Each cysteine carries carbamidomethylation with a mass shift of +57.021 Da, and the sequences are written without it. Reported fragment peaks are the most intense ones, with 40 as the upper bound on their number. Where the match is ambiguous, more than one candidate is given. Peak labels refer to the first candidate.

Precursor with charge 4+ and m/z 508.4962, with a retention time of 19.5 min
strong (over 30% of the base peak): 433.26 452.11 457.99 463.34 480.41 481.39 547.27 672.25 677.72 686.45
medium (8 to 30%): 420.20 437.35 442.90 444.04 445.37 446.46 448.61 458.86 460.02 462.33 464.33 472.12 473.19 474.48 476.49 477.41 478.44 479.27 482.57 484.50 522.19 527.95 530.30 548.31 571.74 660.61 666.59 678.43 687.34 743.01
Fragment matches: y4 433.26, b12^3+ 457.99, y5 547.27, y5 isotope 548.31, b12^2+ 686.45, b13^2+ 743.01
Peptide call: QRPPGNQNHNNNLNNSGR [90%]
Elemental formula: C79H127N35O29
Theoretical neutral mass: 2029.9539 Da
Precursor error: +0.9 ppm
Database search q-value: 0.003
From protein: Splicing factor TSR1 (TCDM_01758, V5B896)
Protein positions: 115-132
Taxon: Trypanosoma cruzi
Measured neutral mass: 2029.956 Da

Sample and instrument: The material is from Trypanosoma cruzi Dm28c. Recorded for this sample: strain: Dm28c; treatment: pull-down bait TcSub2. Protein digestion was performed with trypsin. Measured on LTQ Orbitrap XL ETD. Fragment m/z values are accurate only to about 0.5.